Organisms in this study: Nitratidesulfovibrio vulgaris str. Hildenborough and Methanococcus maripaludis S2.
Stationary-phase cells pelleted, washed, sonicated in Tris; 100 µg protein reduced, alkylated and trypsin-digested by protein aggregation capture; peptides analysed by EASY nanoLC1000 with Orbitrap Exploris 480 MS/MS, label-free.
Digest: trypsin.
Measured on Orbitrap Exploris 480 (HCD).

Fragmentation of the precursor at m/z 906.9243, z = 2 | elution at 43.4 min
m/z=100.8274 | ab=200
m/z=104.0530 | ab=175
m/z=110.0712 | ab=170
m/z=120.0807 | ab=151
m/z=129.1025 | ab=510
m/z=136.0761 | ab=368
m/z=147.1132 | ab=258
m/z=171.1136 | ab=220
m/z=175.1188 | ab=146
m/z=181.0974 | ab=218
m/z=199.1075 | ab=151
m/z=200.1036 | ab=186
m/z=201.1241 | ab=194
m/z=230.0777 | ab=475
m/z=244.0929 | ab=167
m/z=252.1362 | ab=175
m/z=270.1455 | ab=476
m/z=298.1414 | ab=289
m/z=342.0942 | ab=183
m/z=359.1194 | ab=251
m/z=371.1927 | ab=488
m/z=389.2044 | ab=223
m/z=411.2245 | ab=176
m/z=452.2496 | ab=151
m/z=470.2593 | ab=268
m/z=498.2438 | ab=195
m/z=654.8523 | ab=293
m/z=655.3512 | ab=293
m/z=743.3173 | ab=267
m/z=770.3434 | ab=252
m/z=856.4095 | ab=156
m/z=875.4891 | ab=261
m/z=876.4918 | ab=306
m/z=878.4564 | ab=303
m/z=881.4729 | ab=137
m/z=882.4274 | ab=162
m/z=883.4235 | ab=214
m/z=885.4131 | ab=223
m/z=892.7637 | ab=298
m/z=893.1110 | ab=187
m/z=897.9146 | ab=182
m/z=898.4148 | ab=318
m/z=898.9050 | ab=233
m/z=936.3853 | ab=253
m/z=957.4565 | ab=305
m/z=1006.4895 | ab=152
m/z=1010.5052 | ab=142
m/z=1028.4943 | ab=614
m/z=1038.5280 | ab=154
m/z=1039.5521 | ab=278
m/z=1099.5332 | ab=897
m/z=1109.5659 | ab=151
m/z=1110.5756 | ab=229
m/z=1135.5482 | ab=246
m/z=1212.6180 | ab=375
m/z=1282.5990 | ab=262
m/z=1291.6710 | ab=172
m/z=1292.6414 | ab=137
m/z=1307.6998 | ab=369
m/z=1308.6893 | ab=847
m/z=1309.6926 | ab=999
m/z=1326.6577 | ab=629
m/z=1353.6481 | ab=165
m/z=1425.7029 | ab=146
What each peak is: 147.1132 [y1+ +K] | 1006.4895 [y8+] | 1135.5482 [y9+ +E] | 1282.5990 [y10+ +F] | 1353.6481 [y11+ +A] | 200.1036 [b2+ +QA] | 129.1025 [y1-H2O+] | 897.9146 [prec-H2O++] | 898.4148 [prec-NH3++] | 104.0530 [immonium M] | 120.0807 [immonium F]
Likeliest peptide: QAMEAFEDQLWM(ox)GLK
ID confidence: 0.90
Modified residues: oxidation on M12
Theoretical neutral mass: 1811.8222 Da
Error: +6.5 ppm
Intensity explained: 14%
Cleavages seen: 6 of 14
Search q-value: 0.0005
Neutral mass: 1811.834 Da
Likely also present: STVTVNLAATLNMMGYK, charge 2, m/z 907.47; its peaks: 389.2044 [b4+] | 743.3173 [y6+] | 856.4095 [y7+] | 957.4565 [y8+] | 1028.4943 [y9+] | 1099.5332 [y10+] | 1212.6180 [y11+] | 1326.6577 [y12+]